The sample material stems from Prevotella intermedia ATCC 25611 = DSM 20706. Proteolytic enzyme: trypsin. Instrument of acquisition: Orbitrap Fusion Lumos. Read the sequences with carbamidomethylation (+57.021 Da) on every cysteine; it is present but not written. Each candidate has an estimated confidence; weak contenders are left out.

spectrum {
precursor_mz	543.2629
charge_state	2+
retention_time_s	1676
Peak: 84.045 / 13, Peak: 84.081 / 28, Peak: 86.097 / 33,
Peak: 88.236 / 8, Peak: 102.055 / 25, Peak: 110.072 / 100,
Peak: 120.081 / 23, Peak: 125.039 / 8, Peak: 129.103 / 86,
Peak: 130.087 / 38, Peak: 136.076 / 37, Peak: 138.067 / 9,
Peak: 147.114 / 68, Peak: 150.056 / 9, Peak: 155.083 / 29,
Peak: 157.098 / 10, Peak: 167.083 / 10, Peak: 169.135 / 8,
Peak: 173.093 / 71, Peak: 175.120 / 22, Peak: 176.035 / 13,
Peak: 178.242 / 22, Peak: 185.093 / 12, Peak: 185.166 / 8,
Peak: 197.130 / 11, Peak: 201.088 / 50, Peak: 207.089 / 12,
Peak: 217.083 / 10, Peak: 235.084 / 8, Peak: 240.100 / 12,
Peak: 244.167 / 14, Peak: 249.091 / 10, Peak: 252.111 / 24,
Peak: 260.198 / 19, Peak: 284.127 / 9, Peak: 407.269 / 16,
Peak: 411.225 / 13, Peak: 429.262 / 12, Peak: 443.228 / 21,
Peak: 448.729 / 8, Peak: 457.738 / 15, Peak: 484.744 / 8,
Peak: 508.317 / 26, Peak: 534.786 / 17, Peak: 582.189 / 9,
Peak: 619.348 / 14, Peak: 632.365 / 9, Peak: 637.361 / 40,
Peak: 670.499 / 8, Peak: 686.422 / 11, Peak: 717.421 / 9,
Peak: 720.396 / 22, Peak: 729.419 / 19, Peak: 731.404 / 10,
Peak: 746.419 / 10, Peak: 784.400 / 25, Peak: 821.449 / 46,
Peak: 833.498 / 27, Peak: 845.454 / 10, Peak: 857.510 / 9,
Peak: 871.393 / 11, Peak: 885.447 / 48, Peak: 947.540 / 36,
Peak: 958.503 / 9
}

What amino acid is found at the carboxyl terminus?
Lysine, symbol K.

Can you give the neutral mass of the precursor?
Evaluating 2 × (m/z − 1.00728) gives 1084.511 Da.

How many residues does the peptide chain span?
Its length is 9 residues.

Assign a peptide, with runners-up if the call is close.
{"AETM(+15.99)ETFLK": 0.99}

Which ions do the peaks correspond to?
84.045: imm(E-H2O), 84.081: imm(K-NH3), 86.097: imm(L/I), 102.055: imm(E), 120.081: imm(F), 129.103: y1-H2O, 130.087: y1-NH3, 147.114: y1, 173.093: a2, 201.088: b2, 260.198: y2, 284.127: b3-H2O, 407.269: y3, 411.225: y7-CH4SO^2, 443.228: y7^2, 508.317: y4, 619.348: y5-H2O, 637.361: y5, 720.396: y6-CH4SO, 784.400: y6, 821.449: y7-CH4SO, 885.447: y7

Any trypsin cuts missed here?
None.

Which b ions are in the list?
b2.

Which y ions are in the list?
y1, y2, y3, y4, y5, y6 and y7.